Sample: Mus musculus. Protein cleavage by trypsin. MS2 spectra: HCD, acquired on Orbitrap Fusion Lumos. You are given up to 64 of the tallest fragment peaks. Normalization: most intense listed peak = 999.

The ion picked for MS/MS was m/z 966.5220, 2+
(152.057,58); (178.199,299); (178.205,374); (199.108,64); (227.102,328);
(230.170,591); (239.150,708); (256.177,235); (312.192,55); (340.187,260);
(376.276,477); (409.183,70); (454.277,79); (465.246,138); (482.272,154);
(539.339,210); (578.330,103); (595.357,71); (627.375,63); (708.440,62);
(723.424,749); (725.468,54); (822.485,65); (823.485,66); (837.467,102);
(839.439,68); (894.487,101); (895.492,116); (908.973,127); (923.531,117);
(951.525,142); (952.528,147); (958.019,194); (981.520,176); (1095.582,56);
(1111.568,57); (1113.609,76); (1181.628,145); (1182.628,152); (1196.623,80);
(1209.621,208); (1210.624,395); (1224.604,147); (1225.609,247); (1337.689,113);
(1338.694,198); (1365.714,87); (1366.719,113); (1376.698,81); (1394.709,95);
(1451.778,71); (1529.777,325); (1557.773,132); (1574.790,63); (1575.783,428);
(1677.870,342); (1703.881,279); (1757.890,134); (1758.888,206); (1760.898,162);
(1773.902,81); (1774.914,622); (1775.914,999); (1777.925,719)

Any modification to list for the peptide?
Yes, it carries a TMT 6/10/11-plex tag on K15.

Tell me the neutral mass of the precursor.
Subtract 1.00728 from the m/z and multiply the result by 2: 1931.029 Da.

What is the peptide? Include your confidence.
VRPEIINESGNPSYK(tmt)
Match confidence: very high, 99%

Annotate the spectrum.
tag ion (230.170) | b2-NH3 (239.150) | b2 (256.177) | int PEI (340.187) | y1 (376.276) | a4 (454.277) | b4-NH3 (465.246) | b4 (482.272) | y2 (539.339) | b5-NH3 (578.330) | b5 (595.357) | b6 (708.440) | y4 (723.424) | b7 (822.485) | b7 13C (823.485) | y5 (837.467) | y6 (894.487) | a8 (923.531) | b8 (951.525) | b8 13C (952.528) | y7 (981.520) | b10 (1095.582) | a11 (1181.628) | a11 13C (1182.628) | b11 (1209.621) | y9 (1224.604) | y10 (1337.689)

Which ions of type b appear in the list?
b2, b4, b5, b6, b7, b8, b10 and b11.

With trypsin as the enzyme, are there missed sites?
Zero.